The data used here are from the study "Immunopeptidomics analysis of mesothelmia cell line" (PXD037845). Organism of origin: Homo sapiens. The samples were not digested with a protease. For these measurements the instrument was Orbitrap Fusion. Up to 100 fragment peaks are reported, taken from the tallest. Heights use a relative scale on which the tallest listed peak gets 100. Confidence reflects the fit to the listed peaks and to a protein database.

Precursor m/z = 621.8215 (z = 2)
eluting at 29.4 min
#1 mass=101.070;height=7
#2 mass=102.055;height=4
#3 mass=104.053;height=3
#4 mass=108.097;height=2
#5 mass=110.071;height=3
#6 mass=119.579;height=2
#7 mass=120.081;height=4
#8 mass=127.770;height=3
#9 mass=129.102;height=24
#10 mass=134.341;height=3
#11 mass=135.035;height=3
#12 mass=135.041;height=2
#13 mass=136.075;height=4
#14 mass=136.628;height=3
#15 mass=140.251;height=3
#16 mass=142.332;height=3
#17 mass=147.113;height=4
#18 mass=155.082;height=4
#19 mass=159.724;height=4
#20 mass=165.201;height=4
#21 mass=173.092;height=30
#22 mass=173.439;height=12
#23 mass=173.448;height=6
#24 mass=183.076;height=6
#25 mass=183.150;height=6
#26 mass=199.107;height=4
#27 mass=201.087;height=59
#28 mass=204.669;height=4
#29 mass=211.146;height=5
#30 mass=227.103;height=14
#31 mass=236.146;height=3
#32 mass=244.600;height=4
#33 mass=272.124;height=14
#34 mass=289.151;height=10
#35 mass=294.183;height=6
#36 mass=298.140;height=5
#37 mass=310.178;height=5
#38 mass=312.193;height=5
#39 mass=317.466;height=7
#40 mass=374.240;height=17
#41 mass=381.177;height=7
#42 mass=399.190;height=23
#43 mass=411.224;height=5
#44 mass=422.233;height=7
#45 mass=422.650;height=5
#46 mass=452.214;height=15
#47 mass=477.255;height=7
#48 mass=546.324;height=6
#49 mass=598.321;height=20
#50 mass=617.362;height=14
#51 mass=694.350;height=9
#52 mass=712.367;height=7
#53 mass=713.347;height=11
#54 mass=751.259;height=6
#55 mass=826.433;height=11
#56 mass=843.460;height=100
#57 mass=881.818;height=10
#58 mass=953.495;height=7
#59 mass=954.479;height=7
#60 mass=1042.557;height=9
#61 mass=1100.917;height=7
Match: AEAQPEATAKNL
ID confidence: 99%
Other candidates: none found
PTMs: none
Calculated mass: 1241.6252 Da
Precursor mass error: +2.6 ppm
Matched intensity: 59%
Organism: Homo sapiens
Order not shown by the fragments: A1-E2, P5-E6, T8-A9, K10-L12
Fragment ions: y(3) (374.240); y(5) (546.324); y(6) (617.362); y(8) (843.460); y(8)++ (422.233); y(10) (1042.557); b(2) (201.087); b(3) (272.124); y(8)-NH3 (826.433); y(9)-H2O++ (477.255); b(2)-H2O (183.076); a(2) (173.092); int PE-CO (199.107); int PE (227.103); int PEA (298.140); int PEAT (399.190); int PEATAK (598.321); imm(Q) (101.070); imm(E) (102.055)